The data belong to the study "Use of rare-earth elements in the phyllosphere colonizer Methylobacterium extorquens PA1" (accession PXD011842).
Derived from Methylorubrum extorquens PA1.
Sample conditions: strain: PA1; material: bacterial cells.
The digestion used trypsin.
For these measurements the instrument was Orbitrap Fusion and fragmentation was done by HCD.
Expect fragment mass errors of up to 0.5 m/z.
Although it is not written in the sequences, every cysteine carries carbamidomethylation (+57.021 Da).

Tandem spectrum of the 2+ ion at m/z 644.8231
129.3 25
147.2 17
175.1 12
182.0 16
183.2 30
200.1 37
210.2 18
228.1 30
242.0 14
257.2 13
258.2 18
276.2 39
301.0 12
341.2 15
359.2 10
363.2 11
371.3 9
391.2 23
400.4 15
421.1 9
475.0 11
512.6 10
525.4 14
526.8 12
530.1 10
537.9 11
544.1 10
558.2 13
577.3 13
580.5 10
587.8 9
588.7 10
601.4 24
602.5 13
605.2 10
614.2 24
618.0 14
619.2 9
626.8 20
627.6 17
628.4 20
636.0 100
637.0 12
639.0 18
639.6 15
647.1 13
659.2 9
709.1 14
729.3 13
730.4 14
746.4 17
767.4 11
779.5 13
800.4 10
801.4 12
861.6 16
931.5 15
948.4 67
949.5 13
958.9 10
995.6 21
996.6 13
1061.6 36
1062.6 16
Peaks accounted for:
147.2  y1 +K
276.2  y2 +E
391.2  y3 +D
746.4  y6 +QNI
948.4  y8 +SD
475.0  y8^2
1061.6  y9 +I
228.1  b2 +QV
341.2  b3 +I
258.2  y2-H2O
729.3  y6-NH3
210.2  b2-H2O
525.4  b5-H2O
767.4  b7-H2O
200.1  a2
636.0  parent-H2O^2
949.5  y8 M+1
1062.6  y9 M+1
Top candidate: QVISDQNIDEK - 0.99
PTMs: none | Chemical formula: C53H89N15O22 | Calculated mass: 1287.6307 Da | Precursor mass error: +0.8 ppm | Order not fixed by the main ion series: Q1-V2, S4-D5, Q6-I8